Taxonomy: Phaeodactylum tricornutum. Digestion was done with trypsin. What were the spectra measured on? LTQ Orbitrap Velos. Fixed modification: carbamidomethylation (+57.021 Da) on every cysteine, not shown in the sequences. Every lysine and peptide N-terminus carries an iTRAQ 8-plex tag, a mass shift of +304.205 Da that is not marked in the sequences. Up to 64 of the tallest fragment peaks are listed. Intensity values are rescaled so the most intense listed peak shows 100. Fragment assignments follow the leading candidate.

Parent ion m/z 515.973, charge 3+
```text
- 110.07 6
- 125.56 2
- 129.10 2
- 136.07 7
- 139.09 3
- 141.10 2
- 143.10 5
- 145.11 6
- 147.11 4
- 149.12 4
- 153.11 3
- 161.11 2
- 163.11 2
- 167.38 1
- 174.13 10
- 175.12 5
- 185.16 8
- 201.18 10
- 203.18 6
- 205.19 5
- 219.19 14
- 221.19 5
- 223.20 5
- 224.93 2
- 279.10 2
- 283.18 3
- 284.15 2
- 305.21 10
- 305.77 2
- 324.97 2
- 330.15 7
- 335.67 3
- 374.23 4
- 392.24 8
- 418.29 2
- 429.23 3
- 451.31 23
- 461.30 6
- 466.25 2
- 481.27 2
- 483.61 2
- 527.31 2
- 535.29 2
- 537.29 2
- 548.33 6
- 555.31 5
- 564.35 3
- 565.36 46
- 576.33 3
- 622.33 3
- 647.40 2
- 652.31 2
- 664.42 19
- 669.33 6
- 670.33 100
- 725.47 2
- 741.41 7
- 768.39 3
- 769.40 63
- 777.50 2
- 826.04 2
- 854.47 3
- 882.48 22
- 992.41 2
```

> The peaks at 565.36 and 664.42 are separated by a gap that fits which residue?
The spacing comes out at 99.06. That corresponds to valine (V), residue mass 99.07.

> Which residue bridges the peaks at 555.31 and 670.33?
The separation is 115.02, consistent with aspartate (D) at residue mass 115.03.

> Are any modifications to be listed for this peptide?
The answer is no.

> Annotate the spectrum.
451.31 [y1], 565.36 [y2], 283.18 [y2^2], 664.42 [y3], 777.50 [y4], 392.24 [b1], 555.31 [b2], 670.33 [b3], 769.40 [b4], 882.48 [b5], 548.33 [y2-NH3], 647.40 [y3-NH3], 537.29 [b2-H2O], 527.31 [a2], 279.10 [int. YD], 136.07 [immonium Y], 305.21 [whole tag]

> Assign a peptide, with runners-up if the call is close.
* SYDVLVNK (0.99)